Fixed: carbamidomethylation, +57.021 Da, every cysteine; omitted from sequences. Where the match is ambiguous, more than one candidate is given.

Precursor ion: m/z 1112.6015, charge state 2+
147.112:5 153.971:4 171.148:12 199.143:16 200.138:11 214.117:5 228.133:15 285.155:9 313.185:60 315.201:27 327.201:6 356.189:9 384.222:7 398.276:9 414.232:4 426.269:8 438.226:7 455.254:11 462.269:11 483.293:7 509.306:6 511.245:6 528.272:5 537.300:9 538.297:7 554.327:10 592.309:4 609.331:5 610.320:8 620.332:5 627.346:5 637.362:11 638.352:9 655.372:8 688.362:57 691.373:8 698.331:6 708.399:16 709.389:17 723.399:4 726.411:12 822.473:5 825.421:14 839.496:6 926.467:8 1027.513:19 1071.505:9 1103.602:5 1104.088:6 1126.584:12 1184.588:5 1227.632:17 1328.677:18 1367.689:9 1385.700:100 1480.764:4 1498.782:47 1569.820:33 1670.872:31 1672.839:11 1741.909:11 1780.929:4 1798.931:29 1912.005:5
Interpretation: VVNLGATAIGTTVTTHPEFPAK [firm]
Precursor error: -0.7 ppm; Matched intensity: 86%; Bond coverage: 18 of 21; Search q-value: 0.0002
Fragment ions: y1 = 147.11 | a2 = 171.15 | b2 = 199.14 | y2-H2O = 200.14 | int. VN = 214.12 | int. NL = 228.13 | int. NLG = 285.16 | b3 = 313.19 | y3 = 315.20 | int. VNL = 327.20 | int. NLGA = 356.19 | int. VNLG = 384.22 | a4 = 398.28 | b4 = 426.27 | y4 = 462.27 | b5 = 483.29 | b6-NH3 = 537.30 | b6 = 554.33 | b7-H2O = 637.36 | b7-NH3 = 638.35 | b7 = 655.37 | y6 = 688.36 | b8-H2O = 708.40 | b8-NH3 = 709.39 | b8 = 726.41 | b9-NH3 = 822.47 | y7 = 825.42 | b9 = 839.50 | y8 = 926.47 | y9 = 1027.51 | prec-NH3++ = 1104.09 | y10 = 1126.58 | y11 = 1227.63 | y12 = 1328.68 | y13-H2O = 1367.69 | y13 = 1385.70 | y14-H2O = 1480.76 | y14 = 1498.78 | y15 = 1569.82 | y16 = 1670.87 | y17 = 1741.91 | y18-H2O = 1780.93 | y18 = 1798.93 | y19 = 1912.01

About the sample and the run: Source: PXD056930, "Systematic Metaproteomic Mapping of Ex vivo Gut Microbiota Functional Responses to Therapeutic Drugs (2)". Experimental condition: organism: human gut metagenome; material: feces (ex vivo cultured gut microbiota). Proteolytic enzyme: trypsin. Recorded with HCD fragmentation (instrument: Orbitrap Exploris 480).